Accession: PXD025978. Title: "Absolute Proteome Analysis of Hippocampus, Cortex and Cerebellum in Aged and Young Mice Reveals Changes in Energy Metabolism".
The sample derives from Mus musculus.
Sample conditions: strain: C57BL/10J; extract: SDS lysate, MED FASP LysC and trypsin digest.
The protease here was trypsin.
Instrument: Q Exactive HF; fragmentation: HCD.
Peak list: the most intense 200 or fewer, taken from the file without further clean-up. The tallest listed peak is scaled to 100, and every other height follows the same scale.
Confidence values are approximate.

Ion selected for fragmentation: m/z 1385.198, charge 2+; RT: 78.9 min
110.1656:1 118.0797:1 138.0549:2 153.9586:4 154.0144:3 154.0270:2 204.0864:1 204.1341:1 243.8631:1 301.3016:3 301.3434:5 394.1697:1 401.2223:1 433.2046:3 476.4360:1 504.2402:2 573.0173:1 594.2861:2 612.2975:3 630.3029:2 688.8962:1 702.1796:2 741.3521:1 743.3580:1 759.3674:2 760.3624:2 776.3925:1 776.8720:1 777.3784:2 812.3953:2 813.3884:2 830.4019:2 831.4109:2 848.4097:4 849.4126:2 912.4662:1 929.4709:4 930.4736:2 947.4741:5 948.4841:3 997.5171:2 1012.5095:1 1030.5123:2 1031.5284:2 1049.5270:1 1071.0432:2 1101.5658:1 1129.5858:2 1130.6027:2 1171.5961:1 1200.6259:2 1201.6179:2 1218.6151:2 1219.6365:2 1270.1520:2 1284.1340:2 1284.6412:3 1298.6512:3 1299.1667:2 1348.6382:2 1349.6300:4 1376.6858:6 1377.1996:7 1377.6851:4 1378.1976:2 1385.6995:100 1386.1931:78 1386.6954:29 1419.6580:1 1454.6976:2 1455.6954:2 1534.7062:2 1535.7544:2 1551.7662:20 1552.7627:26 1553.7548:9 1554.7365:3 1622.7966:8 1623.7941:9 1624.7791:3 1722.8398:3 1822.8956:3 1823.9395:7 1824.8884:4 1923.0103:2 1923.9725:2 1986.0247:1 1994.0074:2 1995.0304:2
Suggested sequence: SSGPTSLFAVTVAPPGARQGQQQAGGDGK
Estimated probability: 90%
PTMs: none
Formula: C117H189N37O41
Calculated mass: 2768.3842 Da
Matched intensity: 29%
Backbone bonds with an ion: 10 of 28
Taxon: Mus musculus
Peak assignments: 204.13 [y2] | 433.20 [y5] | 504.24 [y6] | 612.30 [b7-H2O] | 630.30 [b7] | 759.37 [b8-H2O] | 776.39 [y16++] | 777.38 [b8] | 830.40 [b9-H2O] | 831.41 [b9-H2O iso1] | 848.41 [b9] | 849.41 [b9 iso1] | 929.47 [b10-H2O] | 930.47 [b10-H2O iso1] | 947.47 [b10] | 948.48 [b10 iso1] | 1030.51 [b11-H2O] | 1129.59 [b12-H2O] | 1200.63 [b13-H2O] | 1218.62 [b13] | 1376.69 [parent-NH3++] | 1454.70 [y15] | 1455.70 [y15 iso1] | 1534.71 [y16-NH3] | 1551.77 [y16] | 1552.76 [y16 iso1] | 1553.75 [y16 iso2] | 1622.80 [y17] | 1623.79 [y17 iso1] | 1822.90 [y19]